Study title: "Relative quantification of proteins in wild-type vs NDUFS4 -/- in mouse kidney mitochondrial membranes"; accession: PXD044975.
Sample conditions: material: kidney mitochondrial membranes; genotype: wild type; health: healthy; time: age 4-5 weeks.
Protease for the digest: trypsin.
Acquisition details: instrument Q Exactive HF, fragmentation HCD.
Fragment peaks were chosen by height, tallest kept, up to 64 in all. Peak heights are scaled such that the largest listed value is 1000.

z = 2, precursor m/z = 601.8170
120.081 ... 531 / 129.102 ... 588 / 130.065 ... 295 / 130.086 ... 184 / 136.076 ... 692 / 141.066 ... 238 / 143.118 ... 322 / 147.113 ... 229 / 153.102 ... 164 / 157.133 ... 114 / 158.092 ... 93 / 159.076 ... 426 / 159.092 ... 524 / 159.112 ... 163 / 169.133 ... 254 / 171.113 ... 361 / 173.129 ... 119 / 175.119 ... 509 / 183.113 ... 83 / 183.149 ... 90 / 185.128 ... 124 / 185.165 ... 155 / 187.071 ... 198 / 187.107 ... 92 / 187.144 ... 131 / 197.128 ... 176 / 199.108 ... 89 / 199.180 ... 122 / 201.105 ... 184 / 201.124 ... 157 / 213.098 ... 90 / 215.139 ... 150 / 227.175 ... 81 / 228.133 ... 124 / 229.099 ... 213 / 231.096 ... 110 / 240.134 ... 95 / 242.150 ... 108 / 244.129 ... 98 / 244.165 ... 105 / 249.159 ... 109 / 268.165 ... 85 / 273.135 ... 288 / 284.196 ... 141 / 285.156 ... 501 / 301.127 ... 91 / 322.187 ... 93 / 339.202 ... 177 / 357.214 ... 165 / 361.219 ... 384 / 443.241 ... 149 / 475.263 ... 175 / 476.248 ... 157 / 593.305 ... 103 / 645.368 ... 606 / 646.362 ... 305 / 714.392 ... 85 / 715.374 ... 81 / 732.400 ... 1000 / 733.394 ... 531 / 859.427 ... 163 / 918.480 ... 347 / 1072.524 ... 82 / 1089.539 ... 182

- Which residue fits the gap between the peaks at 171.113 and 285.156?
  The gap comes to 114.043. The residue that fits is asparagine (N), residue mass 114.043.

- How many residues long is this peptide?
  It contains 11 residues.

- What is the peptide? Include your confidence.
  LGNWSGLNSVR
Match probability: 0.99

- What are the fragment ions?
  [(143.118, "a2+"), (153.102, "b2-H2O+"), (158.092, "y1-NH3+"), (159.092, "imm. W"), (171.113, "b2+"), (175.119, "y1+"), (285.156, "b3+"), (361.219, "y3+"), (475.263, "y4+"), (593.305, "prec-NH3++"), (645.368, "y6+"), (714.392, "y7-H2O+"), (715.374, "y7-NH3+"), (732.400, "y7+"), (918.480, "y8+"), (1072.524, "y10-NH3+"), (1089.539, "y10+")]

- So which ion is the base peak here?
  Identity of m/z 732.400: y7+ - the last 7 residues (SGLNSVR), charge 1+.

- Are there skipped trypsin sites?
  Zero.

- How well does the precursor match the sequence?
  Taking 601.8175 as the calculated m/z, the error equals -0.8 ppm.